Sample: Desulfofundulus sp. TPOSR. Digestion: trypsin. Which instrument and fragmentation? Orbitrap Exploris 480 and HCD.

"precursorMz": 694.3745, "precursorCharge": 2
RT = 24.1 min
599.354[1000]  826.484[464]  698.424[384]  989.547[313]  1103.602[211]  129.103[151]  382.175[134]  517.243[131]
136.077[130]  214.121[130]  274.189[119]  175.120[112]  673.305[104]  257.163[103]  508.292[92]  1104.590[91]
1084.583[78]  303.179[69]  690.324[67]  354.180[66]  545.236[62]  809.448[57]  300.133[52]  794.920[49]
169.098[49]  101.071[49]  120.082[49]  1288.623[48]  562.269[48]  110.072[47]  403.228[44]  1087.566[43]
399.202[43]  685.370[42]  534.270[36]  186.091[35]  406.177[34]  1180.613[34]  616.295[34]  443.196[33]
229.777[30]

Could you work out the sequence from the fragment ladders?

The neutral mass is 1386.734 Da for the 2+ precursor at m/z 694.3745.

y series read C-terminus first; origin at water plus a proton (19.018):
y1 175.120: +156.102 = R
y2 274.189: +99.069 = V
y3 403.228: +129.039 = E
y5 599.354: +196.126 = possibly P + V (order not shown)
y6 698.424: +99.070 = V
y7 826.484: +128.060 = Q
y8 989.547: +163.063 = Y
y9 1103.602: +114.055 = N
Gap between the last y ion and the whole peptide (MH+): 284.14 = possibly F + H, or Q + R (order not shown)

Here is the b series, read from the N-terminus and starting from a proton (1.007):
b(n) 214.121: +213.114 = possibly G + R, or N + V (order not shown)
b(n) 399.202: +185.081 = possibly A + N, or G + Q (order not shown)
b(n) 562.269: +163.067 = Y
b(n) 690.324: +128.055 = Q

The complement of y 1103.602 lies 71.03 from b 214.121: A

The steps fix [213.114]ANYQV[196.126]EVR, where a mass stands for residues that they leave open.

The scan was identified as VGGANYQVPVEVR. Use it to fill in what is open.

Gap 213.114 -> VGG (213.111)
Gap 196.126 -> PV (196.121)
Peptide mass: 1386.726 Da (calculated).

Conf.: 99%
Assigned peaks: 101.071 Q immonium, 129.103 a2, 136.077 Y immonium, 175.120 y1, 214.121 b3, 257.163 y2-NH3, 274.189 y2, 300.133 GGAN internal, 382.175 b5-NH3, 399.202 b5, 403.228 y3, 406.177 NYQ internal, 534.270 a6, 545.236 b6-NH3, 562.269 b6, 599.354 y5, 673.305 b7-NH3, 685.370 precursor-H2O++, 690.324 b7, 698.424 y6, 809.448 y7-NH3, 826.484 y7, 989.547 y8, 1103.602 y9